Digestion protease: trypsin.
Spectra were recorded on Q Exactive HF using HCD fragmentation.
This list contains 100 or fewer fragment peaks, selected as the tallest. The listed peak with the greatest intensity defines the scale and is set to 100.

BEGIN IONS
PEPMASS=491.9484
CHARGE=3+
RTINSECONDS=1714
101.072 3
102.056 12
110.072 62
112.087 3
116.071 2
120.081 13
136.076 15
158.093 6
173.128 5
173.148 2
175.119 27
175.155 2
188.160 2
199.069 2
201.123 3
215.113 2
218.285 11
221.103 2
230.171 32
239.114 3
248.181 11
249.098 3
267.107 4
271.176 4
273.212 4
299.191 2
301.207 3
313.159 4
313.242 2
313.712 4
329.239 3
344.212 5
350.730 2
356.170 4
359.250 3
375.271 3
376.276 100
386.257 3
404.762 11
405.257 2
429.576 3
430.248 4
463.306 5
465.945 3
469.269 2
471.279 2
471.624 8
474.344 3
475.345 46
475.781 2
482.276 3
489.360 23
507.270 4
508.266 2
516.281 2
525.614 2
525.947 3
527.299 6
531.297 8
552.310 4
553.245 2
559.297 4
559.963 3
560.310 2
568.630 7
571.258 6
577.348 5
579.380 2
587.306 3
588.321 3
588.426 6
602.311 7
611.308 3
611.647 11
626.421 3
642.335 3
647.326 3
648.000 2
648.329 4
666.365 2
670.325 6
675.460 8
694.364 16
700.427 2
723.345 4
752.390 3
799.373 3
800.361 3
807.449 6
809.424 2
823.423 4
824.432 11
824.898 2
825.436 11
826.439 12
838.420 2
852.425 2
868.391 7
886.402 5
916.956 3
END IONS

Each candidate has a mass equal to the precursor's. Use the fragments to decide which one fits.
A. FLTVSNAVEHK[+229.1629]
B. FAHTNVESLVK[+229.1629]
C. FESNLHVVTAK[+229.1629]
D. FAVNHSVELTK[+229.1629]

Final answer: B, FAHTNVESLVK[+229.1629]. Matched b and y fragment ions: 1 for A, 9 for B, 1 for C and 1 for D.

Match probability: 0.99
Fragment annotation:
ion	m/z
y(1)	376.28
y(2)	475.35
y(3)	588.43
y(4)	675.46
b(3)	356.17
b(5)	571.26
b(6)	670.33
b(7)	799.37
b(8)	886.40
y(1)-NH3	359.25
b(5)-H2O	553.25
b(8)-H2O	868.39
a(6)	642.34
imm(E)	102.06
imm(H)	110.07
imm(F)	120.08
tag ion	230.17